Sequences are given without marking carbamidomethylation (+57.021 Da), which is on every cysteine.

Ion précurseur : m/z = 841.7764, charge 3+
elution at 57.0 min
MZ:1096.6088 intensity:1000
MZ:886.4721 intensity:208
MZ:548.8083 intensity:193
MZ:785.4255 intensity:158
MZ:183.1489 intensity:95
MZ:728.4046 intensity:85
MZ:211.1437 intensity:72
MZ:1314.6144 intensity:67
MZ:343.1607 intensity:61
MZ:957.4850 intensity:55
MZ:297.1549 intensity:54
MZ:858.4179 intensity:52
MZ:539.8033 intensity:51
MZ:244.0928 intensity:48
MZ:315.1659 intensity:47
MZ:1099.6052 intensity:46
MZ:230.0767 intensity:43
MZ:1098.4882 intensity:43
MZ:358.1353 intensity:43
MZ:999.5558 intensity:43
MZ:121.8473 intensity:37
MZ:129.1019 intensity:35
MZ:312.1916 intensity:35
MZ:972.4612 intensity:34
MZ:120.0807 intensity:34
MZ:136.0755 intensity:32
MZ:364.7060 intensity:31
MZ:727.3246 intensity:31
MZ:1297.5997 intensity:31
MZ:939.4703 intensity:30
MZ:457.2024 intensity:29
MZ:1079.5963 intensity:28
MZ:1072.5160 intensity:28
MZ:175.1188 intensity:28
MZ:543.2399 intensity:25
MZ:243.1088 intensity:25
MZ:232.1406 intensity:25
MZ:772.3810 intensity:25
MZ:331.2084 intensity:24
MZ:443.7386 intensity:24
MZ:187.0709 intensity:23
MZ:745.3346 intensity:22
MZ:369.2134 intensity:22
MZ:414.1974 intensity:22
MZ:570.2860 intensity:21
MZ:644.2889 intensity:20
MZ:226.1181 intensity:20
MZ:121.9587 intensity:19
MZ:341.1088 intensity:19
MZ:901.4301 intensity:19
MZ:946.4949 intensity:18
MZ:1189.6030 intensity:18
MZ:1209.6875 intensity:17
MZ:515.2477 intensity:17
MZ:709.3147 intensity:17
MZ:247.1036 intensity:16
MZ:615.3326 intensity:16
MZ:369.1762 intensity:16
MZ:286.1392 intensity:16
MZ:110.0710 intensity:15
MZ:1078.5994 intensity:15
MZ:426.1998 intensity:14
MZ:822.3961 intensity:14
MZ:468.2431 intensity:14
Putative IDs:
* ADGVAETTLVDNQIPLTGPNSVVGR | 99%
Molecular formula: C107H179N31O39 | Calculated mass: 2522.2976 Da | Error: +3.9 ppm | Backbone bonds with an ion: 19 of 24 | Neutral mass: 2522.307 Da | Order not shown by the fragments: A1-D2, N12-Q13, P19-V22
Fragment annotation:
* 175.1188 = y1 +R
* 232.1406 = y2 +G
* 331.2084 = y3 +V
* 728.4046 = y7
* 364.7060 = y7^2
* 785.4255 = y8 +G
* 886.4721 = y9 +T
* 443.7386 = y9^2
* 999.5558 = y10 +L
* 1096.6088 = y11 +P
* 548.8083 = y11^2
* 1209.6875 = y12 +I
* 187.0709 = b2 +AD
* 244.0928 = b3 +G
* 343.1607 = b4 +V
* 414.1974 = b5 +A
* 543.2399 = b6 +E
* 644.2889 = b7 +T
* 745.3346 = b8 +T
* 858.4179 = b9 +L
* 957.4850 = b10 +V
* 1072.5160 = b11 +D
* 1314.6144 = b13 +NQ
* 1078.5994 = y11-H2O
* 539.8033 = y11-H2O^2
* 727.3246 = b8-H2O
* 939.4703 = b10-H2O
* 1297.5997 = b13-NH3
* 315.1659 = a4
* 515.2477 = a6
* 183.1489 = int. IP-CO
* 211.1437 = int. IP
* 230.0767 = int. DN
* 243.1088 = int. NQ
* 312.1916 = int. PLT
* 358.1353 = int. DNQ
* 369.2134 = int. PLTG
* 457.2024 = int. VDNQ

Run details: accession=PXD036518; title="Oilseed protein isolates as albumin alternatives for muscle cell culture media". Sample conditions: organism: Brassica napus; material: rapeseed protein isolate; extract: alkaline extraction, acid precipitation, soluble at pH 7.2, ultrafiltration 3 kDa. Protease: trypsin. The instrument in this experiment was Orbitrap Exploris 480; ions were fragmented by HCD.